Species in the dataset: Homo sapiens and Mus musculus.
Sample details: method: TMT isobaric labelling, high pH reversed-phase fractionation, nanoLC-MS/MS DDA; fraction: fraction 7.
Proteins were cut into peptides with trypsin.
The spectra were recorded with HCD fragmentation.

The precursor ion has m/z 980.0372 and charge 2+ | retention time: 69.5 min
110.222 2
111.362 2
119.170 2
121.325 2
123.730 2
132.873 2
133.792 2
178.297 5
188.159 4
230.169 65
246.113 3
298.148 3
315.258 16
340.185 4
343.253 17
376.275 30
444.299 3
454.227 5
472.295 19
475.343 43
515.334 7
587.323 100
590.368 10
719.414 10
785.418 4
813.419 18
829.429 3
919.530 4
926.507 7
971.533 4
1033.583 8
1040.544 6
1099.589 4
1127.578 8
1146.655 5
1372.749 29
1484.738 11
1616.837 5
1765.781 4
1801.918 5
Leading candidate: (tmt)-IEDPEINSIEDVK(tmt) - 99%
Modified residues: a TMT 6/10/11-plex tag on the N-terminus and a TMT 6/10/11-plex tag on K13
Formula: C80[13C]8H145N17[15N]2O30
Intensity explained: 90%
Bonds covered: 11 of 12
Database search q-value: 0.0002
Protein match: Protein RRP5 homolog (Pdcd11, Q6NS46)
Protein positions: 1321-1333
Observed mass: 1958.060 Da
Annotated peaks: whole tag (230.169), a1 (315.258), int. PEI (340.185), b1 (343.253), y1 (376.275), a2 (444.299), int. PEIN (454.227), b2 (472.295), y2 (475.343), b3 (587.323), y3 (590.368), y4 (719.414), a5 (785.418), b5 (813.419), y6 (919.530), b6 (926.507), precursor-NH3++ (971.533), y7 (1033.583), b7 (1040.544), a8 (1099.589), b8 (1127.578), y8 (1146.655), y10 (1372.749), b11 (1484.738), y12 (1616.837)